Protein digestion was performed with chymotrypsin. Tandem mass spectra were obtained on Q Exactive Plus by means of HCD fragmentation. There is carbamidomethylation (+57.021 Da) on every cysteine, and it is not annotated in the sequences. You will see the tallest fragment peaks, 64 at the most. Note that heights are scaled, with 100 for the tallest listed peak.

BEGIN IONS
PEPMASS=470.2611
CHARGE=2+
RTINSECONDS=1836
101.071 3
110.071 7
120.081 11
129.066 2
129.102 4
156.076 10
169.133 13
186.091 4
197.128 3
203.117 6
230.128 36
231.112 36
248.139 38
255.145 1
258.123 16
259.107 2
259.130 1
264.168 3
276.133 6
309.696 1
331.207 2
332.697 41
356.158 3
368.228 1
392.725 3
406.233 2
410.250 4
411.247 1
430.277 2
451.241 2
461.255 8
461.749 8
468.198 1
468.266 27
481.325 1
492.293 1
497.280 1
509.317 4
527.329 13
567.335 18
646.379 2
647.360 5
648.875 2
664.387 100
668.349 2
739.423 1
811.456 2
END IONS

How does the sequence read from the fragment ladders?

Given a precursor m/z of 470.2611 and a charge of 2+, the neutral mass equals 938.508 Da.

Stepping through the y ions from the C-terminus, beginning from water plus a proton (19.018):
y1 156.076: +137.058 = H
y2 255.145: +99.069 = V
y3 411.247: +156.102 = R
y4 468.266: +57.019 = G
y5 567.335: +99.069 = V
y6 664.387: +97.052 = P
y7 811.456: +147.069 = F
Delta mass, final y ion to intact peptide (MH+): 128.06 = Q

The assignment is QFPVGRVH, and calculation gives its mass as 938.509 Da.

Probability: 99%
Interpreted peaks:
- y1, 156.076
- y2, 255.145
- y3, 411.247
- y4, 468.266
- y5, 567.335
- y6, 664.387
- y6^2+, 332.697
- y7, 811.456
- y7^2+, 406.233
- b2, 276.133
- b7^2+, 392.725
- y4-NH3, 451.241
- y6-NH3, 647.360
- b2-H2O, 258.123
- b2-NH3, 259.107
- b3-NH3, 356.158
- b6-NH3, 668.349
- a1, 101.071
- a2, 248.139
- parent-H2O^2+, 461.255
- parent-NH3^2+, 461.749
- int(PV-CO), 169.133
- int(PV), 197.128
- int(PVGR), 410.250
- int(PVGRV), 509.317
- imm(H), 110.071
- imm(F), 120.081